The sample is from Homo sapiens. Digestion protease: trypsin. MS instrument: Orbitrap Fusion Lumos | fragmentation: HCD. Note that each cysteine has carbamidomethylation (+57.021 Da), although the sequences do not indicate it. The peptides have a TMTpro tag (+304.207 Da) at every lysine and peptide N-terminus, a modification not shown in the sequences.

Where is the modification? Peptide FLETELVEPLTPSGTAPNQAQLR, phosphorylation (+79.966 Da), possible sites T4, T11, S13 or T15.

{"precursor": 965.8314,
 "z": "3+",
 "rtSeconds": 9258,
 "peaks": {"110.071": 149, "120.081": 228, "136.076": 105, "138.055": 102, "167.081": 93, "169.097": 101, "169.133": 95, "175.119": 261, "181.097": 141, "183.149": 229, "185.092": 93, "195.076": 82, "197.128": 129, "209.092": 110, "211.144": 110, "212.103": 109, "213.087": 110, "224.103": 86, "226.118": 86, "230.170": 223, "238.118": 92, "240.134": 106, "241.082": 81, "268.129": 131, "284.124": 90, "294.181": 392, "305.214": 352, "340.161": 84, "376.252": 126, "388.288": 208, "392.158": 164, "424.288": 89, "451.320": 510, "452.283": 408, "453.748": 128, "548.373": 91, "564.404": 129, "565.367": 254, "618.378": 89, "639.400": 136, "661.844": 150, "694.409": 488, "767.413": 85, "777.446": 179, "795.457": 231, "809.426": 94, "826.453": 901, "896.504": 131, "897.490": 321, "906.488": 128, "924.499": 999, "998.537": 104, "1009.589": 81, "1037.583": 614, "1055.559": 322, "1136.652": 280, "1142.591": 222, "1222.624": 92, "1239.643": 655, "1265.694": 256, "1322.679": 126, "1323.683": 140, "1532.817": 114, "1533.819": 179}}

The peptide is FLETELVEPLT(+79.97)PSGTAPNQAQLR; the site is T11. y11+ at 1142.591 and y12+ at 1239.643 can be explained by T11 but not by S13. T11, not T15, is consistent with y10+ at 1055.559, y11+ at 1142.591 and y12+ at 1239.643. The assignment to T11 agrees with b5+ at 924.499, b6+ at 1037.583 and b7+ at 1136.652, while the assignment to T4 does not.

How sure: almost certain, 99%
Peak assignments:
175.12 y1+
826.45 y7+
897.49 y8+
998.54 y9+
1055.56 y10+
1142.59 y11+
1239.64 y12+
452.28 b1+
565.37 b2+
694.41 b3+
795.46 b4+
924.50 b5+
1037.58 b6+
1136.65 b7+
1265.69 b8+
809.43 y7-NH3+
1322.68 y13-H3PO4+
661.84 y13-H3PO4++
1532.82 y15-H3PO4+
777.45 b4-H2O+
906.49 b5-H2O+
424.29 a1+
896.50 a5+
1009.59 a6+
167.08 int. PS-H2O
169.10 int. AP
183.15 int. PL-CO
185.09 int. PS
211.14 int. PL
212.10 int. PN
340.16 int. PNQ
392.16 int. PLT(+79.97)
120.08 imm F
305.21 intact tag
1323.68 y13-H3PO4+ 13C
1533.82 y15-H3PO4+ 13C